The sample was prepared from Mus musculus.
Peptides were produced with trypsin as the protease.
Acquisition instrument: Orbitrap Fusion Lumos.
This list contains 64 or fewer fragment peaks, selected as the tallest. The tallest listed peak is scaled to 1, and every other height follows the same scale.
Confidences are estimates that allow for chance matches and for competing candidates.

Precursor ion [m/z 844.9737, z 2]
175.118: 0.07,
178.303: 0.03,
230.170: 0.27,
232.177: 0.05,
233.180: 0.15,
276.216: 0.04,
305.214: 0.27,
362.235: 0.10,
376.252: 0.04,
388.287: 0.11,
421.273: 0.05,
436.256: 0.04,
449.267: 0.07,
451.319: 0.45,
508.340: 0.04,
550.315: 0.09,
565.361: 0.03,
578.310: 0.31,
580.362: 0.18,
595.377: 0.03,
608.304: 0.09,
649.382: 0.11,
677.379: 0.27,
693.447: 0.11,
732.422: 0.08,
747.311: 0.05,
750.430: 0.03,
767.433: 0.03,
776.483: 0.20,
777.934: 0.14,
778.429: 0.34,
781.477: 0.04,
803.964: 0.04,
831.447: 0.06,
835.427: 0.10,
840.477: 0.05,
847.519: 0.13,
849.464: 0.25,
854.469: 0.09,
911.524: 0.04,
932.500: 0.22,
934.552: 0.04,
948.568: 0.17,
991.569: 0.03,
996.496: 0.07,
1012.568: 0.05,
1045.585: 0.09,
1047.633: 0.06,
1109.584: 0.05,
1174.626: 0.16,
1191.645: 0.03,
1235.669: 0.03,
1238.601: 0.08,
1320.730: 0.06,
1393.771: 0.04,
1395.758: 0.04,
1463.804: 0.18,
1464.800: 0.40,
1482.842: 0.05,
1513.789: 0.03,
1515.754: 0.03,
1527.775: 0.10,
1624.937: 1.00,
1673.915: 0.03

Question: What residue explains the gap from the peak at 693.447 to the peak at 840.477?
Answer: The gap equals 147.030 and corresponds to methionine (M) with oxidation, which has a residue mass of 147.035.

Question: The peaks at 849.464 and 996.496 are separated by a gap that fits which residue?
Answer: Here the gap is 147.032, a match for methionine (M) with oxidation with its residue mass of 147.035.

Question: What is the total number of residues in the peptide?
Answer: Residues: 10.

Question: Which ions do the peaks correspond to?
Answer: 451.319 = y(1) +K(tmtpro) | 580.362 = y(2) +E | 693.447 = y(3) +L | 840.477 = y(4) +M(ox) | 911.524 = y(5) +A | 1012.568 = y(6) +T | 362.235 = b(1) +(tmtpro)-G | 449.267 = b(2) +S | 578.310 = b(3) +E | 677.379 = b(4) +V | 778.429 = b(5) +T | 849.464 = b(6) +A | 996.496 = b(7) +M(ox) | 1109.584 = b(8) +L | 776.483 = y(4)-CH4SO | 847.519 = y(5)-CH4SO | 948.568 = y(6)-CH4SO | 1047.633 = y(7)-CH4SO | 831.447 = b(6)-H2O | 932.500 = b(7)-CH4SO | 1045.585 = b(8)-CH4SO | 1174.626 = b(9)-CH4SO | 421.273 = a(2) | 550.315 = a(3) | 649.382 = a(4) | 750.430 = a(5) | 305.214 = cleaved tag

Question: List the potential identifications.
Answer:
1. (tmtpro)-GSEVTAM(ox)LEK(tmtpro) [confident]

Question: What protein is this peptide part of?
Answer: Tyrosine-protein kinase SYK (Syk, P48025), residues 572 to 581.

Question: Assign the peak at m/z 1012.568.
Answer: At m/z 1012.568: y(6), corresponding to the last 6 residues (TAMLEK), charge 1+.